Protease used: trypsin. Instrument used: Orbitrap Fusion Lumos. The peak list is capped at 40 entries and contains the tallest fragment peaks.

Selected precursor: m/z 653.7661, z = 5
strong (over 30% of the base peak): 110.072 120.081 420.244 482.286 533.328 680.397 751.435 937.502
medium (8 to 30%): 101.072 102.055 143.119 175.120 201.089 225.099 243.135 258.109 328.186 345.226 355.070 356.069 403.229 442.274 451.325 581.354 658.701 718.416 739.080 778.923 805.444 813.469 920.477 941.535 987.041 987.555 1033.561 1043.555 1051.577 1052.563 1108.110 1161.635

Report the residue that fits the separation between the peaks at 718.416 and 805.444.
The gap comes to 87.028. The residue that fits is serine (S), residue mass 87.032.

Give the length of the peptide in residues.
26 residues long.

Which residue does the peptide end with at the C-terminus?
Residue: arginine (R).

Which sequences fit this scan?
(tmtpro)-DLFAEGLLEFLRPAVQQLDSHVHAVR
Match probability: 99%
Alternative assignments: nothing close

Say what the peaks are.
y1 (175.120); y3 (345.226); y4 (482.286); y5 (581.354); y6 (718.416); y7 (805.444); y7 2+ (403.229); y8 (920.477); y9 (1033.561); y14 2+ (778.923); y18 2+ (1051.577); y19 2+ (1108.110); y19 3+ (739.080); b1 (420.244); b2 (533.328); b3 (680.397); b4 (751.435); b6 (937.502); int AE (201.089); int SH (225.099); int LE (243.135); int AEG (258.109); Q immonium (101.072); E immonium (102.055); H immonium (110.072); F immonium (120.081)

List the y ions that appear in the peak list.
y1, y3, y4, y5, y6, y7, y8, y9, y14, y18 and y19.

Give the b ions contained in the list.
b1, b2, b3, b4 and b6.

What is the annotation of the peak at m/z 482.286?
m/z 482.286 is due to y4, that is, the last 4 residues (HAVR), charge 1+.

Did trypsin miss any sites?
None present.